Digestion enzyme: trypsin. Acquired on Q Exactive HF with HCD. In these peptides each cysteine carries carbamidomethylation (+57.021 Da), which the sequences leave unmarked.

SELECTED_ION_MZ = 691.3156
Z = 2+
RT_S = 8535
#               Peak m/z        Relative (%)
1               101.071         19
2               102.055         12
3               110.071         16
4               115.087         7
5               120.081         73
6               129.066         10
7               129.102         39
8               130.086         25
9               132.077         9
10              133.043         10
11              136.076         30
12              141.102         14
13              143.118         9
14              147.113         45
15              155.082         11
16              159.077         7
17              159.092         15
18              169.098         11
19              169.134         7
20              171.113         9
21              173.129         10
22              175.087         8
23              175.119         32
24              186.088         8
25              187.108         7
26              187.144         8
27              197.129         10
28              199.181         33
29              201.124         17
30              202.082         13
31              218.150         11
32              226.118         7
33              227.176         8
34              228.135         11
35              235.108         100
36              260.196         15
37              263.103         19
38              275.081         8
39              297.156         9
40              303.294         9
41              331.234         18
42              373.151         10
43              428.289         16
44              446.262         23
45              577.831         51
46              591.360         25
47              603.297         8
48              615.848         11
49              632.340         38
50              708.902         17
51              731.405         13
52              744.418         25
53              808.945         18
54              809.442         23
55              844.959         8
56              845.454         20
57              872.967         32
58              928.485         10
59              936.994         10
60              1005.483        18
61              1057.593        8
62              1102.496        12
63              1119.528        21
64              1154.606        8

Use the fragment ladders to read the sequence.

The precursor appears at m/z 691.3156 with charge 2+; its neutral mass is 1380.617 Da.

y ions in order from the C-terminus, measured from water plus a proton (19.018):
y1 147.113: +128.095 = K
y2 260.196: +113.083 = L/I
y3 331.234: +71.038 = A
y4 446.262: +115.028 = D
y5 632.340: +186.078 = W
y6 731.405: +99.065 = V
y7 845.454: +114.049 = N
y8 1005.483: +160.029 = C(+57.02)
y9 1119.528: +114.045 = N
Final y -> MH+: 262.10 = a gap, perhaps D + F, or M + M

From these steps alone: [262.10 Da]NCNVWDALK. Any L could be I.

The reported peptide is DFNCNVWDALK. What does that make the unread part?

262.10: DF, 262.095 by calculation
Total: 1380.613 Da calculated, 1380.617 Da from the precursor.

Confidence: 0.99
Fragment annotation:
m/z 120.081: imm. F
m/z 129.102: y1-H2O
m/z 130.086: y1-NH3
m/z 133.043: imm. C(cam)
m/z 147.113: y1
m/z 159.092: imm. W
m/z 235.108: a2
m/z 260.196: y2
m/z 263.103: b2
m/z 331.234: y3
m/z 373.151: internal WDA
m/z 446.262: y4
m/z 632.340: y5
m/z 731.405: y6
m/z 845.454: y7
m/z 1005.483: y8
m/z 1102.496: y9-NH3
m/z 1119.528: y9